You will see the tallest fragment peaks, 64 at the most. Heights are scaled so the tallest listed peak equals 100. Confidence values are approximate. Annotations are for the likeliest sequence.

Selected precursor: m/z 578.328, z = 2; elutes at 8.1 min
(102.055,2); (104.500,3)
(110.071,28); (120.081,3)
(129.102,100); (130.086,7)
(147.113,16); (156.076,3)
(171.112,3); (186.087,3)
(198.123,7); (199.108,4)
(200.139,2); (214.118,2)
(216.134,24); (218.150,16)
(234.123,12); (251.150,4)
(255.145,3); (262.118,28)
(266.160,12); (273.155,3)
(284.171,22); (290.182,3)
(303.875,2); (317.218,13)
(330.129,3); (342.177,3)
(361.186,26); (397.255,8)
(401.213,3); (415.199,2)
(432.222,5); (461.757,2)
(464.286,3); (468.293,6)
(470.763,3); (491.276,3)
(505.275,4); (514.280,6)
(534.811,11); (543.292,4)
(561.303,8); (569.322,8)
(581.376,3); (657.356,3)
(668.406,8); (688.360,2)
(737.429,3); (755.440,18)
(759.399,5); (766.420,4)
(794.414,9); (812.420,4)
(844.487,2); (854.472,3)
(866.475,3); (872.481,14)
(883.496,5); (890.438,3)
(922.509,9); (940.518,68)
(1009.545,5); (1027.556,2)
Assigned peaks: {"129.102": "y(1)-H2O", "940.518": "y(9)", "110.071": "imm. H", "216.134": "b(2)", "284.171": "y(2)", "755.440": "y(7)", "147.113": "y(1)", "872.481": "b(9)", "266.160": "y(2)-H2O", "534.811": "y(10)++", "922.509": "y(9)-H2O", "397.255": "y(3)", "569.322": "parent-H2O++", "668.406": "y(6)", "198.123": "b(2)-H2O", "130.086": "y(1)-NH3", "468.293": "y(4)", "883.496": "y(8)", "759.399": "b(8)", "1009.545": "b(10)", "199.108": "b(2)-NH3", "251.150": "LH internal", "505.275": "b(10)++", "401.213": "b(4)", "470.763": "y(9)++", "866.475": "y(8)-NH3", "273.155": "b(3)", "186.087": "GQ internal", "737.429": "y(7)-H2O", "581.376": "y(5)", "255.145": "b(3)-H2O", "854.472": "b(9)-H2O", "844.487": "a(9)", "461.757": "y(9)-H2O++", "688.360": "b(7)"}
ID: SKGQSSLALHK (99%)
Modifications: none; Theoretical neutral mass: 1154.6408 Da; Backbone bonds with an ion: 10 of 10; From protein: Ras-related protein Ral-B (RALB, P11234); Location: 6-16; Residues whose order the peaks leave open: none

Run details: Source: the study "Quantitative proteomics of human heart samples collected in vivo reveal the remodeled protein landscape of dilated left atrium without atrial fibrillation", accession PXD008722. Sample organism: Homo sapiens. Conditions of this sample: material: right atrium biopsy; clinical group: mitral valve regurgitation; fraction: 4. enzyme=trypsin. MS instrument: Q Exactive | fragmentation: HCD.